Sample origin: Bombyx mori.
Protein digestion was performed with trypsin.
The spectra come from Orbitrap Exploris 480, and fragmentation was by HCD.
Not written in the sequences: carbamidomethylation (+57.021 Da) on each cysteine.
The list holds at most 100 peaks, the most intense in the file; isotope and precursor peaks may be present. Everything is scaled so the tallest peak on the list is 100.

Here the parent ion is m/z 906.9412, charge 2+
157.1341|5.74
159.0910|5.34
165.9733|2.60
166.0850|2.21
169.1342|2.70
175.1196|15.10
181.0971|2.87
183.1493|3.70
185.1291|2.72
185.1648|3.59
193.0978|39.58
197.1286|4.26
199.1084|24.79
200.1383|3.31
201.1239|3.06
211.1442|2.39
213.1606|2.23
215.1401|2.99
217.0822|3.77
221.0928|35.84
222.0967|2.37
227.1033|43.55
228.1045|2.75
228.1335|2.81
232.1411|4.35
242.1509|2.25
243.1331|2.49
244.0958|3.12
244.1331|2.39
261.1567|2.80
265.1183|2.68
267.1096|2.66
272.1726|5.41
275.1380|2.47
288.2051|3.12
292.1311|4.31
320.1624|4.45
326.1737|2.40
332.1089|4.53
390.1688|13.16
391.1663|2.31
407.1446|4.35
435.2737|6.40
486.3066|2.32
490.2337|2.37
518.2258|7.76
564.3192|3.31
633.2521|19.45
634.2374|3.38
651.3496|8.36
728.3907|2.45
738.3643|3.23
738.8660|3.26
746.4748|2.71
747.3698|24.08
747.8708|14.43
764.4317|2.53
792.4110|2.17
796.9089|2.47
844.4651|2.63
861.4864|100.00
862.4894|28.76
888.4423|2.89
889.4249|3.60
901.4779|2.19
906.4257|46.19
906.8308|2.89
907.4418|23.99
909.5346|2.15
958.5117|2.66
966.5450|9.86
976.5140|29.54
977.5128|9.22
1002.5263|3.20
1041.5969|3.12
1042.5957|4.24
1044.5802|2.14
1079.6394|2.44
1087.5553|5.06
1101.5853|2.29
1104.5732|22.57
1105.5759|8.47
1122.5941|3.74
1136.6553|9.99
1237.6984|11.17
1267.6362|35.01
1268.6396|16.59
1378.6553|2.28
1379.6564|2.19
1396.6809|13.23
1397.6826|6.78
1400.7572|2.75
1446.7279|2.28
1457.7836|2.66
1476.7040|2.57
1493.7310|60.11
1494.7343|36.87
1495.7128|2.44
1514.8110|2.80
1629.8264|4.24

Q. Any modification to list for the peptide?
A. Negative.

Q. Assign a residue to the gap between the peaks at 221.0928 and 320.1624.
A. The two peaks differ by 99.0696; this matches valine (V), residue mass 99.0684.

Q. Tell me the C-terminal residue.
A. R = arginine.

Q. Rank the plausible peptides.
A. GYVPEYQDPLSEFLR
Confidence in the match: confident

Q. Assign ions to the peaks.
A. 861.4864 y7, 1493.7310 y12, 227.1033 int PE, 193.0978 a2, 1494.7343 y12 isotope, 221.0928 b2, 1267.6362 y10, 976.5140 y8, 862.4894 y7 isotope, 199.1084 int PE-CO, 747.3698 y12^2+, 1104.5732 y9, 633.2521 int PEYQD, 1268.6396 y10 isotope, 175.1196 y1, 747.8708 y12^2+ isotope, 1396.6809 y11, 390.1688 int PEY, 977.5128 y8 isotope, 1105.5759 y9 isotope, 651.3496 y5, 518.2258 int PEYQ, 1397.6826 y11 isotope, 435.2737 y3, 1087.5553 y9-NH3, 320.1624 b3, 292.1311 int YQ, 197.1286 int VP, 217.0822 int SE, 183.1493 int PL-CO, 564.3192 y4, 738.8660 y12-H2O^2+ isotope, 738.3643 y12-H2O^2+, 244.0958 int QD, 288.2051 y2, 201.1239 int LS, 228.1045 int PE isotope, 169.1342 int VP-CO, 958.5117 y8-H2O, 844.4651 y7-NH3, 1476.7040 y12-NH3, 764.4317 y6, 796.9089 y13^2+, 326.1737 int VPE, 211.1442 int PL, 222.0967 b2 isotope

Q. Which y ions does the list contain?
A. y1, y2, y3, y4, y5, y6, y7, y8, y9, y10, y11, y12 and y13.

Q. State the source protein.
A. Mitochondrial 2-oxodicarboxylate carrier (A0A8R2AP24), residues 199 to 213.

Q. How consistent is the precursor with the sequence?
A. The theoretical value, m/z 906.9438, yields a relative error of -2.8 ppm.